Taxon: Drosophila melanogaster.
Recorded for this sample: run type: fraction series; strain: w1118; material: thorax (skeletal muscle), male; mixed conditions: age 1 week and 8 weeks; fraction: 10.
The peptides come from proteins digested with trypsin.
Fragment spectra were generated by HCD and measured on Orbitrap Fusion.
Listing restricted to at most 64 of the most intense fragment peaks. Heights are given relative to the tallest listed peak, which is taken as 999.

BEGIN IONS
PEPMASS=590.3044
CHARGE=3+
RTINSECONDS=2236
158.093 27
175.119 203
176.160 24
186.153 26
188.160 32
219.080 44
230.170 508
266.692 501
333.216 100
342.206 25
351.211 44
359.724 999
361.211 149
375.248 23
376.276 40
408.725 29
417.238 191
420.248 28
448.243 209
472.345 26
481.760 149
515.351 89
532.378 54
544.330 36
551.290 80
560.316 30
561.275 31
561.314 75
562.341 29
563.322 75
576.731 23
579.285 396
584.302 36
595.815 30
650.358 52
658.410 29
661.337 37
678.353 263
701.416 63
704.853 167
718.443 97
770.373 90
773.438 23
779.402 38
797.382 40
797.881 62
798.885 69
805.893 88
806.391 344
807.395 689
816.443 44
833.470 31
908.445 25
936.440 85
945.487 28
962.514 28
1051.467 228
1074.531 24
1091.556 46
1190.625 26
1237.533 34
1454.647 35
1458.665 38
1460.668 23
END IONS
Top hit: [TMT6plex]-MSMVEEDGEK[TMT6plex]R (prob. 99%)
PTMs: a TMT 6/10/11-plex tag on the N-terminus and a TMT 6/10/11-plex tag on K10
Formula: C67[13C]8H127N17[15N]2O25S2
Theoretical neutral mass: 1767.8901 Da
Error: +0.7 ppm
Intensity explained: 82%
Bond coverage: 9 of 10
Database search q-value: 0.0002
From protein: Glycogen phosphorylase (Glyp, Q9XTL9)
Species: Drosophila melanogaster
Neutral mass: 1767.891 Da
Residues the ladder does not order: G8-E9
Explained peaks: 175.119 y1, 532.378 y2, 266.692 y2^2, 718.443 y4, 359.724 y4^2, 833.470 y5, 417.238 y5^2, 962.514 y6, 481.760 y6^2, 1091.556 y7, 1190.625 y8, 595.815 y8^2, 661.337 y9^2, 704.853 y10^2, 361.211 b1, 448.243 b2, 579.285 b3, 678.353 b4, 807.395 b5, 936.440 b6, 1051.467 b7, 1237.533 b9, 158.093 y1-17, 515.351 y2-17, 701.416 y4-17, 351.211 y4-17^2, 816.443 y5-17, 408.725 y5-17^2, 945.487 y6-17, 1074.531 y7-17, 561.275 b3-18, 333.216 a1, 420.248 a2, 551.290 a3, 650.358 a4, 779.402 a5, 908.445 a6, 584.302 p-18^3, 219.080 internal SM, 544.330 internal GEK[TMT6plex], 230.170 cleaved tag